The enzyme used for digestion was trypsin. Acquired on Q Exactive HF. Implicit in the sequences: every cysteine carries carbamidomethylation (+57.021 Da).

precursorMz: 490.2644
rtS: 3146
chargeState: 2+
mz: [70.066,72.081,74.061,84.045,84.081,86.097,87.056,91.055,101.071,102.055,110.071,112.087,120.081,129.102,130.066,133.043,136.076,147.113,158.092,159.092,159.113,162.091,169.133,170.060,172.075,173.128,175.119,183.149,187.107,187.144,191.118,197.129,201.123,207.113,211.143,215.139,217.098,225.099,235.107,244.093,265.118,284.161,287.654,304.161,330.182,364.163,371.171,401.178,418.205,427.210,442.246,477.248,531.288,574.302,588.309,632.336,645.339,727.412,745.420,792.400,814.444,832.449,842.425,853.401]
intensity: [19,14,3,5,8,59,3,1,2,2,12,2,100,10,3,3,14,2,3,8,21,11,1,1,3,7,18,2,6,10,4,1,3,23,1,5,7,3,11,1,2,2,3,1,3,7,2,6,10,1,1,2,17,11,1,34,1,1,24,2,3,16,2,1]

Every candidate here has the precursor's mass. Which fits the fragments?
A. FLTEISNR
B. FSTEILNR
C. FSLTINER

C: FSLTINER.

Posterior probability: 99%
Fragment assignments:
74.06: T immonium
84.05: E-H2O immonium
86.10: L/I immonium
87.06: N immonium
102.06: E immonium
112.09: R-NH3 immonium
120.08: F immonium
158.09: y1-NH3
173.13: internal-SL-CO
175.12: y1
187.14: internal-LT-CO
197.13: internal-LT-H2O
201.12: internal-SL
207.11: a2
215.14: internal-LT
217.10: b2-H2O
235.11: b2
244.09: internal-NE
304.16: y2
330.18: b3-H2O
401.18: y3-NH3
418.21: y3
531.29: y4
632.34: y5
727.41: y6-H2O
745.42: y6
814.44: y7-H2O
832.45: y7